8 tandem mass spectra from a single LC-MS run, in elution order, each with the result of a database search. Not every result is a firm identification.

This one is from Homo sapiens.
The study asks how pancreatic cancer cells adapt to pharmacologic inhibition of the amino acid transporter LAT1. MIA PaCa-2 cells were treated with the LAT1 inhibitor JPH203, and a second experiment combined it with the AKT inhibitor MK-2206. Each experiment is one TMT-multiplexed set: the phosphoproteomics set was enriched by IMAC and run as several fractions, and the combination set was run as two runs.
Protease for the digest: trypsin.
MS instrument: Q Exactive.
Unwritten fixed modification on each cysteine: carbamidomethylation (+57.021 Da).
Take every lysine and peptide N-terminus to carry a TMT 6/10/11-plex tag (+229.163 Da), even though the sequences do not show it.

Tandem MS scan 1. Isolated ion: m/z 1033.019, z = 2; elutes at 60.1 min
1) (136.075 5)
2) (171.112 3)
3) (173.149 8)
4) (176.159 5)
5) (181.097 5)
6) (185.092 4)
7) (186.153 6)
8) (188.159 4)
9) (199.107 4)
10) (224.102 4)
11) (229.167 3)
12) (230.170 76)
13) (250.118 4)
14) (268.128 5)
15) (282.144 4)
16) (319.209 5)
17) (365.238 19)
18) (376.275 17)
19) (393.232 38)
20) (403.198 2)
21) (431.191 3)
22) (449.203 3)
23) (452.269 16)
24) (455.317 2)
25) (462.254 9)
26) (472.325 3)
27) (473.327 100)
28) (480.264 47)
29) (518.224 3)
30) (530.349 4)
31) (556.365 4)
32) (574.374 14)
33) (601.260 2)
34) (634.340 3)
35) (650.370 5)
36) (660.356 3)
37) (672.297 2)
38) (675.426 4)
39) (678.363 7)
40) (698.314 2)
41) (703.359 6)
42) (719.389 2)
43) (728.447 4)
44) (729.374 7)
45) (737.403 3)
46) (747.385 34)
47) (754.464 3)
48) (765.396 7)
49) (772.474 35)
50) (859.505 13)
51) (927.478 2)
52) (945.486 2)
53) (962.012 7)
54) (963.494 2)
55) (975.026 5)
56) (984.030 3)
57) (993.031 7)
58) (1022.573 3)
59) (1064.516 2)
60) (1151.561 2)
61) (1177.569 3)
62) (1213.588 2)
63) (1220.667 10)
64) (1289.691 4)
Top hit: YSPTS(+79.97)PTYSPTTPK 90%; or YSPTSPT(+79.97)YSPTTPK 5%
The fragments leave the site open.
PTMs: phosphorylation on S5
Bonds covered: 11 of 13
Taxon: Homo sapiens
Measured neutral mass: 2064.023 Da
What each peak is (top candidate):
immonium Y	136.075
internal PT-28	171.112
internal PT-18	181.097
internal SP	185.092
internal PT	199.107
tag ion	230.170
a_1	365.238
y_1	376.275
b_1	393.232
internal PTYS	449.203
a_2	452.269
y_2-18	455.317
b_2-18	462.254
y_2	473.327
b_2	480.264
y_3-18	556.365
y_3	574.374
a_4	650.370
b_4-18	660.356
y_4	675.426
b_4	678.363
b_5-98	747.385
y_5-18	754.464
y_5	772.474
y_6	859.505
b_7-98	945.486
p-98^2	984.030
y_7	1022.573
y_9	1220.667
y_10-98	1289.691

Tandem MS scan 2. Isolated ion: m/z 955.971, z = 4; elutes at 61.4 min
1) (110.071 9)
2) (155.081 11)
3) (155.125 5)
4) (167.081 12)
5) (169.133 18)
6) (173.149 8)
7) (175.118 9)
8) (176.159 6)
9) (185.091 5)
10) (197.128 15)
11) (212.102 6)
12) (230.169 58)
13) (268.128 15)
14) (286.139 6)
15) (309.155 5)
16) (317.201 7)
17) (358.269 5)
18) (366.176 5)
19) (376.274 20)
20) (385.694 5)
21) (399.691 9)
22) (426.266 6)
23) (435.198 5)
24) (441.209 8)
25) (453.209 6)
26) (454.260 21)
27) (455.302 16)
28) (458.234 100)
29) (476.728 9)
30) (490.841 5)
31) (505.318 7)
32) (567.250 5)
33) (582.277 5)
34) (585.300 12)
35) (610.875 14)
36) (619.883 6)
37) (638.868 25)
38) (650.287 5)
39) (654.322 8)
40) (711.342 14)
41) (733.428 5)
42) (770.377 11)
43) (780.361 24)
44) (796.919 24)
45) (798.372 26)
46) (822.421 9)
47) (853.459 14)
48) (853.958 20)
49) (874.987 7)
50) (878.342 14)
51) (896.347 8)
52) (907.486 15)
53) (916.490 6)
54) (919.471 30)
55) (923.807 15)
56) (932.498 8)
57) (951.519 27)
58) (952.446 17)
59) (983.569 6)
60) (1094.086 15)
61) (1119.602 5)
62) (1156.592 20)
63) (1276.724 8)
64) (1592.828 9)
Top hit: SHMS(+79.97)GSPGPGGSNTAPSTPVIGGSDKPGMEEK 65%; or SHMSGS(+79.97)PGPGGSNTAPSTPVIGGSDKPGMEEK 30%
The fragments leave the site open.
Taxon: Homo sapiens
Measured neutral mass: 3819.855 Da
What each peak is (top candidate):
immonium H	110.071
internal PG	155.081
internal SP-18	167.081
internal PV-28	169.133
internal SP	185.091
internal PV	197.128
internal GPG	212.102
tag ion	230.169
internal PST-18	268.128
internal PST	286.139
internal PGPG	309.155
b_1	317.201
internal PGPGG	366.176
y_1	376.274
b_6-98^2	399.691
a_2	426.266
internal PGPGGS	453.209
b_2	454.260
b_8-98^2	476.728
y_2	505.318
b_11-98^2	582.277
b_3	585.300
y_7^2	638.868
b_4-98	654.322
b_5-98	711.342
y_11^2	796.919
b_6-98	798.372
y_5	822.421
y_12^2	853.459
y_12^2 isotope	853.958
b_6-18	878.342
b_6	896.347
y_6	919.471
y_14^2	951.519
b_8-98	952.446
y_17^2	1094.086
y_7	1276.724
y_11	1592.828

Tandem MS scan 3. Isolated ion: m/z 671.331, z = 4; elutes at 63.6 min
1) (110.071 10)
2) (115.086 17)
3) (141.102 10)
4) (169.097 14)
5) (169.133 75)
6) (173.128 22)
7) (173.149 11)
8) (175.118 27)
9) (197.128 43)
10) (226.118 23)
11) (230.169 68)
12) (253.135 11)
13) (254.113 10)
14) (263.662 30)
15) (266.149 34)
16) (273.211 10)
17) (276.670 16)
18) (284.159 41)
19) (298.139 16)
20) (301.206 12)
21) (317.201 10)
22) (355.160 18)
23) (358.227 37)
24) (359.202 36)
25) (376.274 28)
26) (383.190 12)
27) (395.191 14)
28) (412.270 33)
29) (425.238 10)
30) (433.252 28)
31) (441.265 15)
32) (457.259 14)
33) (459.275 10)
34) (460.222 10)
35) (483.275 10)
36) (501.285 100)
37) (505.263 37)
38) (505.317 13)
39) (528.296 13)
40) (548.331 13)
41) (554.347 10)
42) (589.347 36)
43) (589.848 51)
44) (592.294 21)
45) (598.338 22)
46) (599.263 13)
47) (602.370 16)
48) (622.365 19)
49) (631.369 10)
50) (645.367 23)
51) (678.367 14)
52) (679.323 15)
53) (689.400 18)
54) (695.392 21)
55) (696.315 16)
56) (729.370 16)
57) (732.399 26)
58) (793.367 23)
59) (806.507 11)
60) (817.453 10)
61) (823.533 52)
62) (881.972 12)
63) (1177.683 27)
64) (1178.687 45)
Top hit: AGM(+15.99)SSNQSISSPVLDAVPRT(+79.97)PSR 98%
PTMs: oxidation on M3 and phosphorylation on T20
Bonds covered: 9 of 22
Taxon: Homo sapiens
Measured neutral mass: 2681.295 Da
What each peak is:
y_1	175.118
tag ion	230.169
internal SPV-18	266.149
a_1	273.211
internal SPV	284.159
b_1	301.206
b_2	358.227
y_3	359.202
internal DAVP	383.190
internal PVLD	425.238
y_8-98^2	433.252
b_3-64	441.265
b_3	505.263
b_4-64	528.296
b_4	592.294
y_5-98	598.338
y_12-98^2	645.367
b_5	679.323
y_6-98	695.392
y_5	696.315
b_6-64	729.370
y_14-98^2	732.399
b_6	793.367

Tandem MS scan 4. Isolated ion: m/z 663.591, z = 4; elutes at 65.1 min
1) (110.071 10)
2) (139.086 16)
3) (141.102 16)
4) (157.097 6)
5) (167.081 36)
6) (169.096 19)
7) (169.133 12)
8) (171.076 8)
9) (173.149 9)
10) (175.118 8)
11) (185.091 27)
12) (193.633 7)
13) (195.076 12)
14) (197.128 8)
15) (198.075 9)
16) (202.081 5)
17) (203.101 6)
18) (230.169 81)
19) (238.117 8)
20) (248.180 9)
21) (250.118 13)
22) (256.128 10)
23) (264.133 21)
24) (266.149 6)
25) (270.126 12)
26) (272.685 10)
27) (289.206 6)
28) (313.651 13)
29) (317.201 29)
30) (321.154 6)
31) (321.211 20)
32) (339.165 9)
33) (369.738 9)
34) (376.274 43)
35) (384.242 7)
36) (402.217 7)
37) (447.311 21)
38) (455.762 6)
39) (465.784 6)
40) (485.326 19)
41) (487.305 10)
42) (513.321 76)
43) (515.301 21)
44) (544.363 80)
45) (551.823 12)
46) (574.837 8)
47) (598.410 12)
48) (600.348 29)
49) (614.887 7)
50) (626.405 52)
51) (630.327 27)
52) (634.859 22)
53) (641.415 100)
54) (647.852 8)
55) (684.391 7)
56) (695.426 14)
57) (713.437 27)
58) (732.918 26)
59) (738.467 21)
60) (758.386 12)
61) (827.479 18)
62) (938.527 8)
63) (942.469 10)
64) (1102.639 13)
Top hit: SPVLSNTTTEPASTMS(+79.97)PPPAK 80%; or SPVLSNT(+79.97)TTEPASTMSPPPAK 5%; or SPVLSNTTTEPAS(+79.97)TMSPPPAK 5%
The fragments leave the site open.
Taxon: Homo sapiens
Measured neutral mass: 2650.335 Da
What each peak is (top candidate):
internal PA-28	141.102
internal PA	169.096
internal PV-28	169.133
internal TT-18	185.091
internal PV	197.128
internal SN	202.081
internal TT	203.101
tag ion	230.169
internal PAS-18	238.117
internal PAS	256.128
internal PPA	266.149
y_3^2	272.685
a_1	289.206
b_1	317.201
y_4^2	321.211
y_5^2	369.738
y_1	376.274
y_2	447.311
a_3	485.326
b_3	513.321
y_3	544.363
a_4	598.410
b_4	626.405
y_4	641.415
y_11-98^2	647.852
b_5-18	695.426
b_5	713.437
y_5	738.467
b_6	827.479
y_7-98	938.527

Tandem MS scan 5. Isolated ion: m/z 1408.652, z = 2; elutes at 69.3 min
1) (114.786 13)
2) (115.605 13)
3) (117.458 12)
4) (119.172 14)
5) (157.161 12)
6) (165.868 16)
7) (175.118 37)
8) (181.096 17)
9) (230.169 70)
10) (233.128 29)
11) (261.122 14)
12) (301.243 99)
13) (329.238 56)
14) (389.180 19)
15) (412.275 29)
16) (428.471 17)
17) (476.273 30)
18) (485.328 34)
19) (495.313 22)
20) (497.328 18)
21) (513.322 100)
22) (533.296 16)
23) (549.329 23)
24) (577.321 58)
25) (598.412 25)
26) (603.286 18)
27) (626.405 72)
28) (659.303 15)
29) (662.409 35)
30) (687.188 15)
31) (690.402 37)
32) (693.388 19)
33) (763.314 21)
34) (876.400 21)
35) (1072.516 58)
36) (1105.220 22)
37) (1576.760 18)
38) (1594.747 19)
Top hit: VM(+15.99)TIPYQPM(+15.99)PASS(+79.97)PVICAGGQDR 65%; or VM(+15.99)TIPY(+79.97)QPM(+15.99)PASSPVICAGGQDR 15%; or VM(+15.99)TIPYQPM(+15.99)PAS(+79.97)SPVICAGGQDR 10%
The fragments leave the site open.
Taxon: Homo sapiens
Measured neutral mass: 2815.289 Da
What each peak is (top candidate):
y_1	175.118
tag ion	230.169
a_1	301.243
b_1	329.238
internal PYQ	389.180
b_2-64	412.275
b_2	476.273
b_3-64	513.322
a_3	549.329
b_3	577.321
y_6	603.286
b_4-64	626.405
a_4	662.409
b_4	690.402
y_7	763.314
y_8	876.400
y_10	1072.516

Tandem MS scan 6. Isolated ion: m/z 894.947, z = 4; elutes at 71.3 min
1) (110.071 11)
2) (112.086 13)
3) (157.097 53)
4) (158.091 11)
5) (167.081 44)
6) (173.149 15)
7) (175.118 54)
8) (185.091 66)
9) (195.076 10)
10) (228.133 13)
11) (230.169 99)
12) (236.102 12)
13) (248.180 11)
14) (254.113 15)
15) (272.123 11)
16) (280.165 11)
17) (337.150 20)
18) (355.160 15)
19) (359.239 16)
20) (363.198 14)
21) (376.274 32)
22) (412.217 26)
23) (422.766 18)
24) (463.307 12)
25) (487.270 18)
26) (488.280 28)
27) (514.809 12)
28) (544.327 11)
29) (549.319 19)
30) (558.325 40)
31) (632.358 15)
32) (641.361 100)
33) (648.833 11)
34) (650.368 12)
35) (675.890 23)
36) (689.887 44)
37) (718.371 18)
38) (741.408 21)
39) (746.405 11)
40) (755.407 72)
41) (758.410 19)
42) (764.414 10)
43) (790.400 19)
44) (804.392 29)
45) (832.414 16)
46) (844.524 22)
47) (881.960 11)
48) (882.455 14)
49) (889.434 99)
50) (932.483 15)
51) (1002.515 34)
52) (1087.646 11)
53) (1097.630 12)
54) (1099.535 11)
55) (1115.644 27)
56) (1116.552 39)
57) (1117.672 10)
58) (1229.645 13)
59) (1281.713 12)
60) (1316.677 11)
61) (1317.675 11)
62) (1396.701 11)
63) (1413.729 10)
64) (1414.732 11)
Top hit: QEKPSSPS(+79.97)PMPSSTPSPSLNLGNTEEAIR 50%; or QEKPSSPSPMPSSTPS(+79.97)PSLNLGNTEEAIR 25%; or QEKPSSPSPMPSST(+79.97)PSPSLNLGNTEEAIR 10%
The fragments leave the site open.
Taxon: Homo sapiens
Measured neutral mass: 3575.759 Da
What each peak is (top candidate):
immonium R-17	112.086
internal PS-28	157.097
y_1-17	158.091
internal PS-18	167.081
y_1	175.118
internal PS	185.091
internal LN	228.133
tag ion	230.169
internal PSS-18	254.113
internal PSS	272.123
y_3	359.239
internal PSLN	412.217
b_3^2	422.766
b_2	487.270
y_4	488.280
b_5^2	514.809
b_6-18^2	549.319
b_6^2	558.325
b_8-98^2	641.361
b_9-98^2	689.887
y_6	718.371
b_10-98^2	755.407
y_15-18^2	790.400
b_10^2	804.392
y_7	832.414
b_3	844.524
y_8	889.434
y_9	1002.515
a_6	1087.646
b_6-18	1097.630
y_21^2	1099.535
b_6	1115.644
y_10	1116.552
y_11	1229.645
b_8-98	1281.713
y_12	1316.677
y_12 isotope	1317.675
y_13-17	1396.701
y_13	1413.729
y_13 isotope	1414.732

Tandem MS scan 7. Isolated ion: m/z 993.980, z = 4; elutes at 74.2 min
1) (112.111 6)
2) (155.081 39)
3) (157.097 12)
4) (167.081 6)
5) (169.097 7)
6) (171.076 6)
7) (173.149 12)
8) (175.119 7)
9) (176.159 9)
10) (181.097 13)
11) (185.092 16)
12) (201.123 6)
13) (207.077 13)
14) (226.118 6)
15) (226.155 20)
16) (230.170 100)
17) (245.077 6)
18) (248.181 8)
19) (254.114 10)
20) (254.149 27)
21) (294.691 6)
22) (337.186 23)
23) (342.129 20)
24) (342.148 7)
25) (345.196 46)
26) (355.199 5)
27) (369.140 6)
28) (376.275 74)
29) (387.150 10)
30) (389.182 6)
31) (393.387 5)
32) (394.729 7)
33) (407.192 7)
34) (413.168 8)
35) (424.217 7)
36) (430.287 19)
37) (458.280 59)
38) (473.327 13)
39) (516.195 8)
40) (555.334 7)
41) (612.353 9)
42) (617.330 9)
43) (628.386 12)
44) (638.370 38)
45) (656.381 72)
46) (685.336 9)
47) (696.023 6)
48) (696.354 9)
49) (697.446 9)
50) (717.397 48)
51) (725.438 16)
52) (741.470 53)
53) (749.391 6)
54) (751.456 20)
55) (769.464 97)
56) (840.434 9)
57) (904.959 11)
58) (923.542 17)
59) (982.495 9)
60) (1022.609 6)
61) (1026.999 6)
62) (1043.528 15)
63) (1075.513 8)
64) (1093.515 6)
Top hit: DLPTIPGVTSPSSDEPPM(+15.99)EASQSHLRNS(+79.97)PEDK 65%; or DLPTIPGVTSPSSDEPPM(+15.99)EASQS(+79.97)HLRNSPEDK 15%; or DLPTIPGVTSPSSDEPPM(+15.99)EAS(+79.97)QSHLRNSPEDK 10%
The fragments leave the site open.
Taxon: Homo sapiens
Measured neutral mass: 3971.891 Da
What each peak is (top candidate):
internal PG	155.081
internal GV	157.097
internal SP-18	167.081
internal SP	185.092
internal VT	201.123
tag ion	230.170
internal DE	245.077
internal PGV	254.149
internal DEP	342.129
internal PPM(+15.99)	342.148
b_1	345.196
internal PGVT	355.199
y_1	376.275
internal PSSD	387.150
a_2	430.287
b_2	458.280
internal PSSDE	516.195
b_3	555.334
a_4	628.386
b_4-18	638.370
b_4	656.381
y_4	717.397
a_5	741.470
b_5-18	751.456
b_5	769.464
y_13-98^2	840.434
y_14-98^2	904.959
b_7	923.542
b_8	1022.609
y_16-98^2	1026.999

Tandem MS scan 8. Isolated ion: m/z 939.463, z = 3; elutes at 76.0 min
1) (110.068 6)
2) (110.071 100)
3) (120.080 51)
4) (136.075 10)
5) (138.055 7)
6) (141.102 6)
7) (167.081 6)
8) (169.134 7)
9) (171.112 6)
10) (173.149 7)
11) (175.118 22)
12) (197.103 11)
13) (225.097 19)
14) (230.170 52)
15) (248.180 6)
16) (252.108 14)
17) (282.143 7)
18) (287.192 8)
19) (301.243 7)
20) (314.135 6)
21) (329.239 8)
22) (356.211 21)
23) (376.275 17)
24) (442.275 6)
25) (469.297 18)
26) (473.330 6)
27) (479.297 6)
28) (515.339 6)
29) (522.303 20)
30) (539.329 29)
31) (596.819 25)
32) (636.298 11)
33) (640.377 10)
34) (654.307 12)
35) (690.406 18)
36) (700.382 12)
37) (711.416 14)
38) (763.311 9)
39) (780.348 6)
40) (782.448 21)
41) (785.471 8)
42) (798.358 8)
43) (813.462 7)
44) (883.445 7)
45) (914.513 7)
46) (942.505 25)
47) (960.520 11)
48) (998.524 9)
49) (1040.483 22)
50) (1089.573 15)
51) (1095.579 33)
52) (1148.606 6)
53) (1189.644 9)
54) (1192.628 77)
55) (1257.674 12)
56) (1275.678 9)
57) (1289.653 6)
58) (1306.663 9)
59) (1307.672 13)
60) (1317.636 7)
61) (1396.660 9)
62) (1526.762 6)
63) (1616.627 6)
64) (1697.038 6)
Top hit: GS(+79.97)ISSGLEFVSHNPPSEAATPPVAR 95%
PTMs: phosphorylation on S2
Bonds covered: 14 of 24
Taxon: Homo sapiens
Measured neutral mass: 2815.367 Da
What each peak is:
immonium H	110.071
immonium F	120.080
internal GL	171.112
y_1	175.118
internal SH-28	197.103
internal SH	225.097
tag ion	230.170
internal HN	252.108
internal PPS	282.143
b_1	287.192
internal PSE	314.135
y_7^2	356.211
y_4	442.275
b_3-98	469.297
y_5-17	522.303
y_5	539.329
y_12^2	596.819
b_4-18	636.298
y_6	640.377
b_4	654.307
b_6-98	700.382
y_7	711.416
b_6-18	780.348
y_8	782.448
b_6	798.358
b_7-98	813.462
b_8-98	942.505
y_10	998.524
b_8	1040.483
b_9-98	1089.573
y_11	1095.579
y_12	1192.628
b_11-98	1275.678
y_13-17	1289.653
y_13	1306.663
y_13 isotope	1307.672
b_13-98	1526.762